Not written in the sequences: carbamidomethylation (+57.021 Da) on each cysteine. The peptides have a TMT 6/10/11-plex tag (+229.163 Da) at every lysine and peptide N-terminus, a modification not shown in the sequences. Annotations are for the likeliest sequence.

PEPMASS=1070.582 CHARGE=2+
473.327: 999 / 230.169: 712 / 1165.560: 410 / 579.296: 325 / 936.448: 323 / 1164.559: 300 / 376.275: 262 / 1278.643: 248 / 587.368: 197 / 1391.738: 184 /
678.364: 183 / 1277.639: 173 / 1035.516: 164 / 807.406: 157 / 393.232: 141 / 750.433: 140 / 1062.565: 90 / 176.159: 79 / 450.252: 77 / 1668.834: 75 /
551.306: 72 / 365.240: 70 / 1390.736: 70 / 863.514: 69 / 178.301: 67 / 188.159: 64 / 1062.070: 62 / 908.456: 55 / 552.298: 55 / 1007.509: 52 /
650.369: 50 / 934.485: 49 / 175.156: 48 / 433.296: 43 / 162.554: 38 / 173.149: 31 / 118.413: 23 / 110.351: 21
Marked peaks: 473.327 (y2+), 230.169 (tag ion), 1165.560 (b8+ iso1), 579.296 (b3+), 936.448 (b6+), 1164.559 (b8+), 376.275 (y1+), 1278.643 (b9+ iso1), 587.368 (y3+), 678.364 (b4+), 1277.639 (b9+), 1035.516 (b7+), 807.406 (b5+), 393.232 (b1+), 750.433 (y4+), 1062.565 (parent-NH3++ iso1), 450.252 (b2+), 551.306 (a3+), 365.240 (a1+), 1390.736 (b10+), 863.514 (y5+), 1062.070 (parent-NH3++), 908.456 (a6+), 650.369 (a4+)
Sequences that fit:
* YGEVEEVEILYNPK [99%]
Modified residues: only the fixed ones; Molecular formula: C93[13C]8H156N18[15N]2O30; Calculated monoisotopic mass: 2139.1505 Da; Share of listed intensity explained: 87%; Cleavages seen: 13 of 13; Residues whose order the peaks leave open: none

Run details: Species listed for the study: Homo sapiens and Mus musculus. Recorded for this sample: method: TMT isobaric labelling, high pH reversed-phase fractionation, nanoLC-MS/MS DDA; fraction: fraction 10. Peptides were generated by digestion with trypsin. The experiment used HCD for fragmentation.